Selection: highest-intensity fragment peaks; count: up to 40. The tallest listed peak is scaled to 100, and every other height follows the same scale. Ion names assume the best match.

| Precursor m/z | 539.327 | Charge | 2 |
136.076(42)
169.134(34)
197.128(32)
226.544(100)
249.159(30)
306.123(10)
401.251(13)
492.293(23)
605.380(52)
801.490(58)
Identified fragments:
801.49: y7
605.38: y5
136.08: immonium Y
169.13: internal-PV-28
197.13: internal-PV
249.16: a2
492.29: y4
401.25: y7^2+
Interpretation: YLPVIFVAR
ID confidence: good, 90%
Chemical formula: C54H84N12O11; Backbone bonds with an ion: 3 of 8; Protein match: Peptide/nickel transport system substrate-binding protein (SAMN02745226_01486, A0A1M7T323); Organism: Fervidobacterium gondwanense; Measured neutral mass: 1076.639 Da; Stretches of unproven order: Y1-L2, P3-V4, F6-R9

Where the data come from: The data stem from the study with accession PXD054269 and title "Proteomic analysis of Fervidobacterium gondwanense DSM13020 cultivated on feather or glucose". Source organism: Fervidobacterium gondwanense DSM 13020. Protease for the digest: trypsin. The instrument in this experiment was Orbitrap Exploris 480.